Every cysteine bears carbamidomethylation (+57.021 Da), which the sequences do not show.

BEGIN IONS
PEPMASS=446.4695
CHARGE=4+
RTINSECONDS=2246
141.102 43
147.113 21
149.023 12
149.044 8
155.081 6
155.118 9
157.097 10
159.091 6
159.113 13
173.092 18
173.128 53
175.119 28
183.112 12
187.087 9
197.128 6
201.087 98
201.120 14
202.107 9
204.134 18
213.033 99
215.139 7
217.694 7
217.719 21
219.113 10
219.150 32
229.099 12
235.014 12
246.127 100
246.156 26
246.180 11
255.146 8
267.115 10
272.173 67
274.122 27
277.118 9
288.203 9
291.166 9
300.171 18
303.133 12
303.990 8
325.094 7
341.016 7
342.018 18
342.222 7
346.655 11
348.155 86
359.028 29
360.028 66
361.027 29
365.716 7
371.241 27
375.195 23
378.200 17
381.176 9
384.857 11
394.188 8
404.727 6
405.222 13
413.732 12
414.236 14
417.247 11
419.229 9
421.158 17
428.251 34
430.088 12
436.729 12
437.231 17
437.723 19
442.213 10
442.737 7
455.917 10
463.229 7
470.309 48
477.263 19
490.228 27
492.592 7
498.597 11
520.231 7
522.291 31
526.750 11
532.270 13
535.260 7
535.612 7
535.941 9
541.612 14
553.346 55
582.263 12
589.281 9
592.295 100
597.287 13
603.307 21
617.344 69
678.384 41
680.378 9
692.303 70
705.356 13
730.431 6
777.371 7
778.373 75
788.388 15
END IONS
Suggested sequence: CEELRGLHGQLDEAR
Conf.: strong
PTMs: only the fixed ones; Elemental formula: C72H119N25O26S; Calculated mass: 1781.8479 Da; Explained intensity: 10%; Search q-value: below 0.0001; Protein: Ribosome binding protein 1 (RRBP1, F1MDC1); Position in protein: 1085-1099; Protein's organism: Bos taurus; Measured neutral mass: 1781.849 Da
Ions assigned: y1 = 175.119; y4 = 490.228; y2 = 246.156; y3 = 375.195; y5 = 603.307; y7 = 788.388; y14³⁺ = 541.612; b10-NH3²⁺ = 582.263; b9²⁺ = 526.750; y13³⁺ = 498.597; p-NH3⁴⁺ = 442.213; b10³⁺ = 394.188; y8²⁺ = 463.229

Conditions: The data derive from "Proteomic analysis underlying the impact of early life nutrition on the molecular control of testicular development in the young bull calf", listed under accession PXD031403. Species sampled: Bos taurus. Sample conditions: material: testes parenchyma. Enzyme: trypsin. The measurements used Q Exactive as the mass spectrometer and HCD for fragmentation.